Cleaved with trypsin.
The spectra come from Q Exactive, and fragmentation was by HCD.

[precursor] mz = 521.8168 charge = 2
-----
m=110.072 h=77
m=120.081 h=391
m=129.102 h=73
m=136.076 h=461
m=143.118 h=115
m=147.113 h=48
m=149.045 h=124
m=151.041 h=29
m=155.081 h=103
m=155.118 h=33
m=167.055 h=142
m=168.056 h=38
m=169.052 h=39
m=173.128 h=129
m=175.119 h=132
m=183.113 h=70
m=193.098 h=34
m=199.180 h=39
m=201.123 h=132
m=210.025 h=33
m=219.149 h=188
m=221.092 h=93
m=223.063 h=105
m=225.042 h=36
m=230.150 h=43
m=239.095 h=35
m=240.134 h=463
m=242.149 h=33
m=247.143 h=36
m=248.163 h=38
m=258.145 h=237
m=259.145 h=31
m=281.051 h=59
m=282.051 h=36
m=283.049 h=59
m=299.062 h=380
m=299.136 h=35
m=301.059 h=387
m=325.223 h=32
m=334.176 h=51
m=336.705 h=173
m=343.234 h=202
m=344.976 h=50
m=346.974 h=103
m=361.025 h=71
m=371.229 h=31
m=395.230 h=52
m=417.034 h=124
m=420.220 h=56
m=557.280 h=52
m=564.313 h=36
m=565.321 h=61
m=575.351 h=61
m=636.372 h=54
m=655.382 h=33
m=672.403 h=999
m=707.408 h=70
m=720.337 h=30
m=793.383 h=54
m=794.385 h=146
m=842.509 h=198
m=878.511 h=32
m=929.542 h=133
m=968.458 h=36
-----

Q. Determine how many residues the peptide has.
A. 10 residues in total.

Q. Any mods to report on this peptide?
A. No modification to report.

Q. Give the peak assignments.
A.
y1	175.119
y5	575.351
y6	672.403
y6²⁺	336.705
y8	842.509
y9	929.542
b2	201.123
b3	258.145
b4	371.229
y6-NH3	655.382
b2-H2O	183.113
b3-H2O	240.134
a2	173.128
a3	230.150
a4	343.234

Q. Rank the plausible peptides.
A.
  LSGLPSLVTR, probability 99%

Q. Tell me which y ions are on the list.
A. y1, y5, y6, y8 and y9.

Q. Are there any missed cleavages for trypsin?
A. Zero.